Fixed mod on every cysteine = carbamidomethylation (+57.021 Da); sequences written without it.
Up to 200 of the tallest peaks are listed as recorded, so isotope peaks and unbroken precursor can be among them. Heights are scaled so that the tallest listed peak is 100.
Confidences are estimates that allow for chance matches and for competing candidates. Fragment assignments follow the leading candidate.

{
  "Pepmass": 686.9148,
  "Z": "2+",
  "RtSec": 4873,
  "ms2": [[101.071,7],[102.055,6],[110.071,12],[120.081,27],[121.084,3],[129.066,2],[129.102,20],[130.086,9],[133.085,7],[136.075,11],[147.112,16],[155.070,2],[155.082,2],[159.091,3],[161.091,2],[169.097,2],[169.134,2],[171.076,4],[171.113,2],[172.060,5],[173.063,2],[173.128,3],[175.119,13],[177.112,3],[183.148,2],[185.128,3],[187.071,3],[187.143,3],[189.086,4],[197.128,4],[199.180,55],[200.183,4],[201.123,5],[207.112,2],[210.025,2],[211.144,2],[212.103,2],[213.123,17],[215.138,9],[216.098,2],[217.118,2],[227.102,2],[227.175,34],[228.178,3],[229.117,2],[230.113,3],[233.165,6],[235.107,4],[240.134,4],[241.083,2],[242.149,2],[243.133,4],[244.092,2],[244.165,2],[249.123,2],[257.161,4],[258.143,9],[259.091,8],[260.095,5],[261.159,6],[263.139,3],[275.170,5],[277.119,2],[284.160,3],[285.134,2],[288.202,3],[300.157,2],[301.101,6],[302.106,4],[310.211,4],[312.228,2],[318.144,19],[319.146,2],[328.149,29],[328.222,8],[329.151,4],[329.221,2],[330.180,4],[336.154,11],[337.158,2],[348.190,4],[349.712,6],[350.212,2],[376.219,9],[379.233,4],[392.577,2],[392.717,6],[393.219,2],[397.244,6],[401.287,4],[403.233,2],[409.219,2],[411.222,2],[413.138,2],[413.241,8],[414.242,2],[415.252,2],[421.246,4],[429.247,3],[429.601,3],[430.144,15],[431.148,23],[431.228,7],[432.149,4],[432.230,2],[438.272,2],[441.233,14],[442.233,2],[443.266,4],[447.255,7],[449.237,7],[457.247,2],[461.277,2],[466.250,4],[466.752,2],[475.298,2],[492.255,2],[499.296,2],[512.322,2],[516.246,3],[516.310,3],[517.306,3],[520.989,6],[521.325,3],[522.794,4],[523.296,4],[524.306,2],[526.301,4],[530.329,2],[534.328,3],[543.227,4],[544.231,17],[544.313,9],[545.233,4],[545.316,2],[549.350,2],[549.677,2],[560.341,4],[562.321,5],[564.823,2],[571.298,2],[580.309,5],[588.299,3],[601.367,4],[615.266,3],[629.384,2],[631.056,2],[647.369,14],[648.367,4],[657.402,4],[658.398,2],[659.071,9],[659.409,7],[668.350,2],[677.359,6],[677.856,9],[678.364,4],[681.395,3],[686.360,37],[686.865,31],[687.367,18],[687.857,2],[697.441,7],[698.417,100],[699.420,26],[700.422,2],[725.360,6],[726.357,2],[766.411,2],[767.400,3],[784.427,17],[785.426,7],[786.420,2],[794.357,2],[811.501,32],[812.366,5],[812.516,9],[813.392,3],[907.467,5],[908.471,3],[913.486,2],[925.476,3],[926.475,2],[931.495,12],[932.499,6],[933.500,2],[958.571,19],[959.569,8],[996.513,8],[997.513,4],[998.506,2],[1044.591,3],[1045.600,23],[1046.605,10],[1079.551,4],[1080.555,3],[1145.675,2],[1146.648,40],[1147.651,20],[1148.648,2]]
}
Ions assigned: 175.119 is y1 +R, 288.202 is y2 +L, 401.287 is y3 +L, 530.329 is y4 +Q[+0.9840], 601.367 is y5 +A, 698.417 is y6 +P, 349.712 is y6++, 811.501 is y7 +L, 958.571 is y8 +F, 1045.600 is y9 +S, 1146.648 is y10 +T, 227.175 is b2 +LL, 328.222 is b3 +T, 415.252 is b4 +S, 562.321 is b5 +F, 681.395 is y6-NH3, 564.823 is y10-H2O++, 310.211 is b3-H2O, 397.244 is b4-H2O, 544.313 is b5-H2O, 199.180 is a2, 534.328 is a5, 161.091 is int TS-CO, 169.097 is int PA, 171.076 is int TS-H2O, 183.148 is int LP-CO, 187.143 is int LT-CO, 189.086 is int TS, 197.128 is int LT-H2O, 207.112 is int SF-CO, 211.144 is int LP, 215.138 is int LT, 233.165 is int FL-CO, 235.107 is int SF, 243.133 is int Q[+0.9840]L, 261.159 is int FL, 318.144 is int TSF-H2O, 330.180 is int SFL-H2O, 336.154 is int TSF, 348.190 is int SFL, 411.222 is int LPAQ[+0.9840], 429.247 is int FLPA, 449.237 is int LTSF, 524.306 is int PAQ[+0.9840]LL, 120.081 is imm F, 121.084 is imm F isotope, 200.183 is a2 isotope, 228.178 is b2 isotope, 319.146 is int TSF-H2O isotope, 337.158 is int TSF isotope, 350.212 is y6++ isotope, 545.316 is b5-H2O isotope, 699.420 is y6 isotope, 700.422 is y6 2nd isotope, 959.569 is y8 isotope, 1046.605 is y9 isotope, 1147.651 is y10 isotope, 1148.648 is y10 2nd isotope
Proposed sequence: LLTSFLPAQ[+0.9840]LLR (prob. 0.98)
Chemical formula: C65H109N15O17
Theoretical neutral mass: 1371.8126 Da
Mass error: +1.8 ppm
Matched intensity: 44%
Backbone bonds with an ion: 10 of 11
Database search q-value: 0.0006
Order not shown by the fragments: none

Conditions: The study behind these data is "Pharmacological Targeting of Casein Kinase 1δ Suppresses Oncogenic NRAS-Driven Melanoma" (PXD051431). The material is from Homo sapiens. Experimental condition: material: cells; treatment: bait: FLAG-S-USP46; extract: tandem affinity purification (anti-FLAG then S-protein). Digested with trypsin. Acquired on Q Exactive with HCD.